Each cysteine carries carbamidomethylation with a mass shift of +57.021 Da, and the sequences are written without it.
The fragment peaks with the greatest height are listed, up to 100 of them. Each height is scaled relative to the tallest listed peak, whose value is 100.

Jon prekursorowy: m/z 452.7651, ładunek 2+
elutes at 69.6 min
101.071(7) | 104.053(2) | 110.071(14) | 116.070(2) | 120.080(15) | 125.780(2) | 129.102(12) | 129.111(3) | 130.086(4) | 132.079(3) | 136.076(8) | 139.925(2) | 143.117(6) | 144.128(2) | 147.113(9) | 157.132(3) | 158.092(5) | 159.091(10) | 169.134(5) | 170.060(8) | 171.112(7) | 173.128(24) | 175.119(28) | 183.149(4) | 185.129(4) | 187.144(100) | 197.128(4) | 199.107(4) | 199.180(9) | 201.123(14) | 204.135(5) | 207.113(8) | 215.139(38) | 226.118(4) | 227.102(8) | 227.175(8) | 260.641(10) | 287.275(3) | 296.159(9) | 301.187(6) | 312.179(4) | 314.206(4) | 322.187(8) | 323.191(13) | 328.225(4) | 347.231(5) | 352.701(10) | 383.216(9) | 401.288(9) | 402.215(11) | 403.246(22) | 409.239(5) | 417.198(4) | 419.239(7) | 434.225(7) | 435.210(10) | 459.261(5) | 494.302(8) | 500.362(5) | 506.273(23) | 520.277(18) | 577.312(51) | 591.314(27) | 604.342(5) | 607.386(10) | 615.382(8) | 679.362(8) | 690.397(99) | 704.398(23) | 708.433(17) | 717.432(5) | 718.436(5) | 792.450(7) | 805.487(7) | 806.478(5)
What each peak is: 175.119 (y1 +R); 322.187 (y2 +F); 419.239 (y3 +P); 506.273 (y4 +S); 577.312 (y5 +A); 690.397 (y6 +L); 215.139 (b2 +TL); 328.225 (b3 +L); 158.092 (y1-NH3); 402.215 (y3-NH3); 197.128 (b2-H2O); 187.144 (a2); 157.132 (int(LA-CO)); 185.129 (int(LA)); 199.180 (int(LL-CO)); 227.175 (int(LL)); 120.080 (imm(F))
Suggested sequence: TLLASPFR
Estimated confidence: 99%
PTMs: none
Monoisotopic mass: 903.5178 Da
Precursor error: -2.4 ppm
Intensity explained: 47%
Order not shown by the fragments: T1-L2

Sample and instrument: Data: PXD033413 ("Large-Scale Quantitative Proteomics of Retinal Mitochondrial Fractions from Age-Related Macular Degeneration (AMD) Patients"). The biological material was derived from Homo sapiens. Sample conditions: material: retinal pigment epithelium, organelle-enriched fraction; clinical group: no AMD (Minnesota Grading System stage 1). Proteolysis: trypsin. These spectra were measured on Orbitrap Fusion Lumos.